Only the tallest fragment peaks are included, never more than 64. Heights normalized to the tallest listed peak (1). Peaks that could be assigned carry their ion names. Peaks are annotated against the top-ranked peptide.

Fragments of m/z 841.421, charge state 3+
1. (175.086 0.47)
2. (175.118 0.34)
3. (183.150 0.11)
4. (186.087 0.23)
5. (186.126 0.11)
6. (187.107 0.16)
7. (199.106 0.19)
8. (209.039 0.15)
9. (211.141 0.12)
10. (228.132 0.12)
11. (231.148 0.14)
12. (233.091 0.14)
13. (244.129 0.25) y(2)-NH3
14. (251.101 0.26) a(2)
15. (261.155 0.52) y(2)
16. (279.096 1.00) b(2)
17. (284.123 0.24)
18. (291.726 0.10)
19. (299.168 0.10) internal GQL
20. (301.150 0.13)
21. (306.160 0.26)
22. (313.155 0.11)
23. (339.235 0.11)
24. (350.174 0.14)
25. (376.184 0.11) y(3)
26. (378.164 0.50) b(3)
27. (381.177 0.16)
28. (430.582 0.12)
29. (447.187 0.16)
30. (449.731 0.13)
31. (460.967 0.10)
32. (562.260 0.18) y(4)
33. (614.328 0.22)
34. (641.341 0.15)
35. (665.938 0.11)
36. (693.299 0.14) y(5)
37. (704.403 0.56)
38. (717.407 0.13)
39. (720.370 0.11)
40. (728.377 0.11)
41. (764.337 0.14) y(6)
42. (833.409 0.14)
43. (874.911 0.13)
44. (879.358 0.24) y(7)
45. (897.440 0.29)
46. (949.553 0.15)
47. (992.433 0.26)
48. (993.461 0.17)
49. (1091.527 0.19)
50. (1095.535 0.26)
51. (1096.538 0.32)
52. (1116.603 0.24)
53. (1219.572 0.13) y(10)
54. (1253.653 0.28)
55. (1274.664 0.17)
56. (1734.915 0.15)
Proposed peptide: YDVVSVGQLDKVQVIDAMWDNK
Conf.: 0.99
Formula: C112H176N28O36S | Calculated mass: 2521.2523 Da | Bonds covered: 9 of 21 | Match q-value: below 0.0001 | From protein: YokE-like PH domain-containing protein (NITMOv2_0928, A0A0K2G9U2) | Residues: 91-112 | Species: Nitrospira moscoviensis | Order not shown by the fragments: Y1-D2, V4-V12, Q13-I15, N21-K22

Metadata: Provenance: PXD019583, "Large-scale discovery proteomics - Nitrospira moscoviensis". The sample originates from Nitrospira moscoviensis. Sample conditions: run type: fraction series; strain: M-1; genome: NZ_CP011801.1; material: cells; medium: NOB mineral salts medium with nitrite; setting: membrane bioreactor, steady state; extract: soluble protein fraction, high pH reversed-phase fractionated; fraction: high pH fraction 8. Digested with trypsin. Instrument of acquisition: Q Exactive.